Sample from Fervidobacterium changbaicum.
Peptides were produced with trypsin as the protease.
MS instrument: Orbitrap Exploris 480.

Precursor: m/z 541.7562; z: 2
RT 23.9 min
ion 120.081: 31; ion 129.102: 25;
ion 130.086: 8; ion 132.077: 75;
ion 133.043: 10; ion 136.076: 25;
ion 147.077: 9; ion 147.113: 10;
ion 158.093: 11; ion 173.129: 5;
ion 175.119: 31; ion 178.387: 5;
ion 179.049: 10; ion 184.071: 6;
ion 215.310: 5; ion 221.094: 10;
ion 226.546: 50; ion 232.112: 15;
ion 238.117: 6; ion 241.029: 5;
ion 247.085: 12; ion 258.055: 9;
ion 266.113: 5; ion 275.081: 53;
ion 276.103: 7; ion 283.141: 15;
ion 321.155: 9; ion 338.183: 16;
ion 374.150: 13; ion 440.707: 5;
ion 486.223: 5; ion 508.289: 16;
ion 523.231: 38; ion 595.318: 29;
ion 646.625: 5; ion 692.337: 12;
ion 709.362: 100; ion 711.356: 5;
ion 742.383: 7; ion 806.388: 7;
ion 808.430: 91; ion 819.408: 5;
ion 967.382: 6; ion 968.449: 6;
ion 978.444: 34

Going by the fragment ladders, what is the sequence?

Given a precursor m/z of 541.7562 and a charge of 2+, the neutral mass equals 1081.498 Da.

y series | from C-terminus | start H2O + H+ (19.018):
y1 175.119: +156.101 = R
y2 338.183: +163.064 = Y
y4 508.289: +170.106 = a gap that may be A + V, or G + L/I (this step gives no order)
y5 595.318: +87.029 = S
y6 709.362: +114.044 = N
y7 808.430: +99.068 = V
y8 968.449: +160.019 = C(+57.02)
The whole peptide (MH+) lies 114.06 above the last y ion, matching N

b-ion series, N-terminus onward, starting at 1.007 (a proton):
b2 275.081: +274.074 = a gap that may be C(+57.02) + N (this step gives no order)
b3 374.150: +99.069 = V

These steps get as far as NC(+57.02)VNS[gap 170.106]YR, leaving the gaps open.

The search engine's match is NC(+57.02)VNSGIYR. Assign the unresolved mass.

170.106: GI, 170.106 by calculation
The whole peptide comes to 1081.497 Da, against 1081.498 measured.

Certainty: confident, 99%
Fragment assignments:
175.12	y1
338.18	y2
508.29	y4
595.32	y5
709.36	y6
808.43	y7
968.45	y8
275.08	b2
374.15	b3
158.09	y1-NH3
321.16	y2-NH3
692.34	y6-NH3
258.06	b2-NH3
247.09	a2
133.04	C(cam) immonium
136.08	Y immonium